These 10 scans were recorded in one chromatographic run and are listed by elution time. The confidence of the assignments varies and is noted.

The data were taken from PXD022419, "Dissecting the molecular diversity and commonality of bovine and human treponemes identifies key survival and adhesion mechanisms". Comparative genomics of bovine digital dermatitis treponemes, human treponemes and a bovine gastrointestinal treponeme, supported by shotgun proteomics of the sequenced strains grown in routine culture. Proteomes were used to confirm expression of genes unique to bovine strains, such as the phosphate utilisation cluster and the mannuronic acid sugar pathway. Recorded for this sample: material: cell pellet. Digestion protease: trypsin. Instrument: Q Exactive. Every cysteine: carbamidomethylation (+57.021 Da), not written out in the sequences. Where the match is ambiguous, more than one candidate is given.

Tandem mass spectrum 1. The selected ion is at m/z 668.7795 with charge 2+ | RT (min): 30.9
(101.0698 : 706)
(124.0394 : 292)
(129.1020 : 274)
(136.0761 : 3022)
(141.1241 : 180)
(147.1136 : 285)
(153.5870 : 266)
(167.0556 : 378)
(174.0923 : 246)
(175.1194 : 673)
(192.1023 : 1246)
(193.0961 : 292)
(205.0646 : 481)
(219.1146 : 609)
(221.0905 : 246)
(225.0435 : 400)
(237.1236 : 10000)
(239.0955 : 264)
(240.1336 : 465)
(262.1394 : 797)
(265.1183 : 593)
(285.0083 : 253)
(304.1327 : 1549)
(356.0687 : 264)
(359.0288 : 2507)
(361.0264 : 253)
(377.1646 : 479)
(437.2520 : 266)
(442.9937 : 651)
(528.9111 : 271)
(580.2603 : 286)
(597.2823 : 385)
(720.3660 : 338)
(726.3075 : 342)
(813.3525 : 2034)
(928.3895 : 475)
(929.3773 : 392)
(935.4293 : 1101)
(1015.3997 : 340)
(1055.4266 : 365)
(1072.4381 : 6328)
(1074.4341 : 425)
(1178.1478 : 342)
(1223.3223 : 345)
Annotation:
y1 +R 175.12
y3 +VY 437.25
y4 +C 597.28
y6 +SE 813.35
y7 +D 928.39
y9 +GS 1072.44
b2 +TY 265.12
y4-NH3 580.26
b3-H2O 304.13
a2 237.12
int. YG-CO 193.10
int. YG 221.09
immonium Y 136.08
What it could be:
1. TYGSDSECVYR [99%]
Bonds covered: 6 of 10
Protein: Sulfatase-modifying factor enzyme-like domain-containing protein (HMPREF9195_00570, A0AA87TFT5)
Measured neutral mass: 1335.544 Da

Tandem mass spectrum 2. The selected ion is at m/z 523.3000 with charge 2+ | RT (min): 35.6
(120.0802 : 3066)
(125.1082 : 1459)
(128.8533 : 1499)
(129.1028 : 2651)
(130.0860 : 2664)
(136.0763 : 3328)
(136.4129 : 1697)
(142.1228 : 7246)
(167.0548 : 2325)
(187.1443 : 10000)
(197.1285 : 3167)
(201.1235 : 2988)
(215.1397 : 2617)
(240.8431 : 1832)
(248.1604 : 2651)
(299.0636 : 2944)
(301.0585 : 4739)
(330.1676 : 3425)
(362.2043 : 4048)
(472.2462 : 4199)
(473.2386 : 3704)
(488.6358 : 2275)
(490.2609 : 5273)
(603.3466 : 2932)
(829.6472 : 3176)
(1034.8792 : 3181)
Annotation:
y2 +TK 248.16
y3 +N 362.20
y4 +Q 490.26
y5 +I 603.35
b2 +LT 215.14
b3 +D 330.17
y1-H2O 129.10
y1-NH3 130.09
y4-H2O 472.25
y4-NH3 473.24
b2-H2O 197.13
a2 187.14
What it could be:
1. LTDLIQNTK [99%]
Bonds covered: 6 of 8
Protein: Methyl-accepting transducer domain-containing protein (HMPREF9195_01856, A0AA87NRM8)
Measured neutral mass: 1044.585 Da

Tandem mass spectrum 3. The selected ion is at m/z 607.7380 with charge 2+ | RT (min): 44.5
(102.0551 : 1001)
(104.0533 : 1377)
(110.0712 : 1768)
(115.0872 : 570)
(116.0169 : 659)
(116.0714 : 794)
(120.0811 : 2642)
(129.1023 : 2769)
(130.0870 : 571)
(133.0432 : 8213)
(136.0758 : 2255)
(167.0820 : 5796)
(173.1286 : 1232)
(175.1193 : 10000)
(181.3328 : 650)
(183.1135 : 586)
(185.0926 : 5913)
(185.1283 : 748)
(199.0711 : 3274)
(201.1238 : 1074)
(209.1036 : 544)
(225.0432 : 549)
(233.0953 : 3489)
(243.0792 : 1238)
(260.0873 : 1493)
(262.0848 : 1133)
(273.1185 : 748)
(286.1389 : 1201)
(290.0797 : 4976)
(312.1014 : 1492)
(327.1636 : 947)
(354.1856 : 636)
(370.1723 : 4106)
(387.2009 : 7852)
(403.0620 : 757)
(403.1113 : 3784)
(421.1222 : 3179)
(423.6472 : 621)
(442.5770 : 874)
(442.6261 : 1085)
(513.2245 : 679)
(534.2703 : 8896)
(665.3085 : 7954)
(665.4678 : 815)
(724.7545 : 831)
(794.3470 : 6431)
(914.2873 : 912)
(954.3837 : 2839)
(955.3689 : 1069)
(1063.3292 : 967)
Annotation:
y1 +R 175.12
y3 +PD 387.20
y4 +F 534.27
y5 +M 665.31
y6 +E 794.35
y7 +C 954.38
b3 +EMC 421.12
y2-NH3 273.12
y3-NH3 370.17
b2-H2O 243.08
b3-H2O 403.11
a1 102.06
a2 233.10
int. CE-CO 262.08
int. CE 290.08
immonium M 104.05
immonium F 120.08
immonium C(cam) 133.04
What it could be:
1. EMCEMFPDR [99%]
Bonds covered: 6 of 8
Protein: Solute-binding protein family 5 domain-containing protein (HMPREF9195_01701, A0AA87NNS8)
Measured neutral mass: 1213.461 Da

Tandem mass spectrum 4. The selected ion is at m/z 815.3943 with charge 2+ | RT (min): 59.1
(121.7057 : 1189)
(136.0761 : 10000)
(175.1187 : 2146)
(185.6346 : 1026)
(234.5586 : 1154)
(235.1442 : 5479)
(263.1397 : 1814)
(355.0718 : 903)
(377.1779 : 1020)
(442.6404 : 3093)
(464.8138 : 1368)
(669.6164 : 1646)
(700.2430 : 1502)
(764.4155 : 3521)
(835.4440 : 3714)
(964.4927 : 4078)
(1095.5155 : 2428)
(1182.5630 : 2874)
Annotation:
y1 +R 175.12
y6 764.42
y7 +A 835.44
y8 +E 964.49
y9 +M 1095.52
y10 +S 1182.56
b2 +YV 263.14
b3 +N 377.18
a2 235.14
immonium Y 136.08
What it could be:
1. YVNASMEAPMIFTR [99%]
Bonds covered: 8 of 13
Protein: PPM-type phosphatase domain-containing protein (HMPREF9195_01702, A0AA87NLA9)
Measured neutral mass: 1628.774 Da

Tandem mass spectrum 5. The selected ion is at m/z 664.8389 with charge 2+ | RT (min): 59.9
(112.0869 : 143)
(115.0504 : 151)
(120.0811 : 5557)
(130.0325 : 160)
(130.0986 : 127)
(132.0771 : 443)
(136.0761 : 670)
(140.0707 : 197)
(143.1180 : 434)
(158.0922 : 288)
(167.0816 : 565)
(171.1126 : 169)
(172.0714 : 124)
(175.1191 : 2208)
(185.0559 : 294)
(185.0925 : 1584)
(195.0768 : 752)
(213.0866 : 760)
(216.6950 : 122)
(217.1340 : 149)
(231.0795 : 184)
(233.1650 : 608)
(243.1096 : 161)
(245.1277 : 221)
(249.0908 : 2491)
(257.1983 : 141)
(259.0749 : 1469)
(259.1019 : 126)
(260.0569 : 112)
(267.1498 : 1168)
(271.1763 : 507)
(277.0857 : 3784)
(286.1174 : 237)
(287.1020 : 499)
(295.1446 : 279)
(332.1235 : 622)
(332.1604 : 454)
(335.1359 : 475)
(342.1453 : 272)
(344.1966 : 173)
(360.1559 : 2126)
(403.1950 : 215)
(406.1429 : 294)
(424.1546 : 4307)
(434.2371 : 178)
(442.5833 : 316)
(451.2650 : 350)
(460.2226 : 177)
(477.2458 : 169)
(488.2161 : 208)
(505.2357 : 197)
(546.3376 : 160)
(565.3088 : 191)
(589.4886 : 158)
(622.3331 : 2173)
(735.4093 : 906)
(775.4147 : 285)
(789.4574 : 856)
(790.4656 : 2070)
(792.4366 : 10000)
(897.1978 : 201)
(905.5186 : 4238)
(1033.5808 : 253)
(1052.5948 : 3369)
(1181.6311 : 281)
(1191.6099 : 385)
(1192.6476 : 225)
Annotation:
y1 +R 175.12
y3 +YI 451.27
y4 +N 565.31
y5 +G 622.33
y6 +L 735.41
y7 +G 792.44
y8 +I 905.52
y9 +F 1052.59
y10 +E 1181.63
b2 +M[Oxidation]E 277.09
b3 +F 424.15
y1-NH3 158.09
y2-NH3 271.18
y3-NH3 434.24
y7-NH3 775.41
b2-CH4SO 213.09
b2-H2O 259.07
b3-CH4SO 360.16
b3-H2O 406.14
a2 249.09
int. IG-CO 143.12
int. IG 171.11
int. GN 172.07
int. GNY 335.14
immonium R-NH3 112.09
immonium F 120.08
immonium Y 136.08
What it could be:
1. M[Oxidation]EFIGLGNYIR [99%]
Bonds covered: 9 of 10
Protein: ABC transmembrane type-1 domain-containing protein (HMPREF9195_01392, A0AA87NLK9)
Measured neutral mass: 1327.663 Da

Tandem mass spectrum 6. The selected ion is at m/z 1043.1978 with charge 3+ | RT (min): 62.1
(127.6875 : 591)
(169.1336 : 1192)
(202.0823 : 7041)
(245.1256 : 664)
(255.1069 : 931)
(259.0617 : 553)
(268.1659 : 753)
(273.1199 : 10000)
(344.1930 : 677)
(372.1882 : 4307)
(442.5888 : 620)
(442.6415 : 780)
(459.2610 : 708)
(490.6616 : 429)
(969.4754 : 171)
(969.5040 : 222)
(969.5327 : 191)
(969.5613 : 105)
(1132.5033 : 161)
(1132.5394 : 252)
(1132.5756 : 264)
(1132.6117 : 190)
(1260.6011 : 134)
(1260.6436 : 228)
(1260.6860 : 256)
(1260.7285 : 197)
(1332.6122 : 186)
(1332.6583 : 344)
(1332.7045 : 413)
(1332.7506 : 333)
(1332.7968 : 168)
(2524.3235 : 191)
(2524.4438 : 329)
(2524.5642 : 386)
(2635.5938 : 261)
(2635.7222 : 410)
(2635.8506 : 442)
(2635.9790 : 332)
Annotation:
y4 459.26
y8 969.50
y9 +Y 1132.58
y10 +K 1260.69
b2 +NS 202.08
b3 +A 273.12
b4 +V 372.19
b3-H2O 255.11
a3 245.13
a4 344.19
int. PVA 268.17
What it could be:
1. NSAVIPVATNSGPSGTLDDAKYYSFIGVQR [60%]
Measured neutral mass: 3126.572 Da

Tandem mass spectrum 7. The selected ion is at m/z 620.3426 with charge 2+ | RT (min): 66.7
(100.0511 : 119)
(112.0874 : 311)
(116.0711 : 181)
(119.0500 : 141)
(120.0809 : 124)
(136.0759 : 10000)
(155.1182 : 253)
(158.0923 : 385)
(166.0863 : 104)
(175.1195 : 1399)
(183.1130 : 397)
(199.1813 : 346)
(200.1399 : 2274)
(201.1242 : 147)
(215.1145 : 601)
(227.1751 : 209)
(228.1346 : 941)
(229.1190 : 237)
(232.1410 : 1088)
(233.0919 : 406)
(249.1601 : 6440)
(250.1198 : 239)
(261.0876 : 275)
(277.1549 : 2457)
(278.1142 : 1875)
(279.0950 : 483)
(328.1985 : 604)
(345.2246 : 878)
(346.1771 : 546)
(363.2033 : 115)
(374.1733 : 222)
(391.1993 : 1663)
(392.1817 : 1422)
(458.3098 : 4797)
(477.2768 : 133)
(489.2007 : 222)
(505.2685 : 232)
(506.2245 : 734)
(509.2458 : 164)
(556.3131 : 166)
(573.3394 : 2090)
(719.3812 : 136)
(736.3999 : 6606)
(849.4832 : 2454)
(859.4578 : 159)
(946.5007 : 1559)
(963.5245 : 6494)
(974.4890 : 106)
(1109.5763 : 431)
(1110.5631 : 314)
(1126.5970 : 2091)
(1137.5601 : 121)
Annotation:
y1 +R 175.12
y2 +G 232.14
y3 +I 345.22
y4 +I 458.31
y5 +D 573.34
y6 +Y 736.40
y7 +I 849.48
y8 +N 963.52
y9 +Y 1126.60
b2 +IY 277.15
b3 +N 391.20
y1-NH3 158.09
y2-NH3 215.11
y3-NH3 328.20
y5-NH3 556.31
y6-NH3 719.38
y8-NH3 946.50
y9-NH3 1109.58
b3-NH3 374.17
a2 249.16
a3 363.20
int. II-CO 199.18
int. NI-CO 200.14
int. DI-CO 201.12
int. II 227.18
int. NI 228.13
int. DI 229.12
int. YN-CO 250.12
int. YN 278.11
int. IYD 392.18
int. IYDI 505.27
int. NIYD 506.22
immonium R-NH3 112.09
immonium Y 136.08
What it could be:
1. IYNIYDIIGR [99%]
Bonds covered: 9 of 9
Protein: Glutaconyl-CoA decarboxylase subunit alpha (HMPREF9195_01433, A0AA87TER5)
Measured neutral mass: 1238.671 Da

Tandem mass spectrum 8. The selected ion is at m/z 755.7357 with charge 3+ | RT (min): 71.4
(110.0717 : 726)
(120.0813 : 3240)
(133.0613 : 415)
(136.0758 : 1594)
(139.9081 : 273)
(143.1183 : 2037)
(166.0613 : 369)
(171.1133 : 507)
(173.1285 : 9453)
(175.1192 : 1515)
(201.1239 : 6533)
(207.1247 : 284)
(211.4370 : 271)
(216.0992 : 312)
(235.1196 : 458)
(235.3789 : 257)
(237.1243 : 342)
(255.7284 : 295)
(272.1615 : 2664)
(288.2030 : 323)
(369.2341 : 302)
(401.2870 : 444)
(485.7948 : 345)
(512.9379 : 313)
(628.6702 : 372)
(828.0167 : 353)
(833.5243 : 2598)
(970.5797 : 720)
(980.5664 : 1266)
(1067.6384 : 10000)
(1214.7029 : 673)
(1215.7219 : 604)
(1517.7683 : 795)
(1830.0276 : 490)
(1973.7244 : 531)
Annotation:
y1 +R 175.12
y2 +I 288.20
y3 +L 401.29
y7 833.52
y8 +H 970.58
y8(2+) 485.79
y9 +P 1067.64
y10 +F 1214.70
b2 +SI 201.12
b3 +A 272.16
a2 173.13
int. AV-CO 143.12
int. AV 171.11
int. PH-CO 207.12
int. NT 216.10
int. PH 235.12
immonium H 110.07
immonium F 120.08
immonium Y 136.08
What it could be:
1. SIAVNTYGMNFPHGLYVLIR [85%]
Bonds covered: 9 of 19
Measured neutral mass: 2264.185 Da

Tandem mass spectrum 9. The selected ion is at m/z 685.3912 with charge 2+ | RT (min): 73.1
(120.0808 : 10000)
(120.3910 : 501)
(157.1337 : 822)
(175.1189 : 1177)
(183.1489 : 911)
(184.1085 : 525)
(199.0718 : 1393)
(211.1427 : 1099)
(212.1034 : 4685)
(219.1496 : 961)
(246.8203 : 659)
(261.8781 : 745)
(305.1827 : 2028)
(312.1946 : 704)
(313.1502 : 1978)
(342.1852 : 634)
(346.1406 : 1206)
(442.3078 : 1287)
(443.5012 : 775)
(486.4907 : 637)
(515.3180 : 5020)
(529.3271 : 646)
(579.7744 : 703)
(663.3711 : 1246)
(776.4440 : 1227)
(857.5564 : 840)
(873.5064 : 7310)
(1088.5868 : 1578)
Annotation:
y1 +R 175.12
y5 663.37
y6 +I 776.44
y7 +P 873.51
y9 +NT 1088.59
a2 157.13
int. PNT 313.15
int. PIM 342.19
What it could be:
1. ALPNTPIMMLLR [90%]
Bonds covered: 5 of 11
Protein: Oxaloacetate decarboxylase alpha subunit (HMPREF9195_00923, A0AA87TF37)
Measured neutral mass: 1368.768 Da

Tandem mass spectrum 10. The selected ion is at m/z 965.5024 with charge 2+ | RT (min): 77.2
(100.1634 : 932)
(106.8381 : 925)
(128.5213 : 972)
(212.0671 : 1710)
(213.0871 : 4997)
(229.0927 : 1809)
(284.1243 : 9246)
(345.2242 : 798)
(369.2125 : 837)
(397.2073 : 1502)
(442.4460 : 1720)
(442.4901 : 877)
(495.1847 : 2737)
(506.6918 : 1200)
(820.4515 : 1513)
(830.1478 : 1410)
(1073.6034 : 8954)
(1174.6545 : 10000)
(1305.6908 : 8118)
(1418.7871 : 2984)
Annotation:
y3 +LGR 345.22
y10 1073.60
y11 +T 1174.65
y12 +M 1305.69
y13 +L 1418.79
b2 +NN 229.09
b2-NH3 212.07
b5-NH3 495.18
int. PD 213.09
int. PDA 284.12
int. PDAL 397.21
What it could be:
1. NNPDALMTGSVMLQILGR [90%]
Bonds covered: 6 of 17
Protein: Uncharacterized protein (HMPREF9195_02278, A0AA87TE09)
Measured neutral mass: 1928.990 Da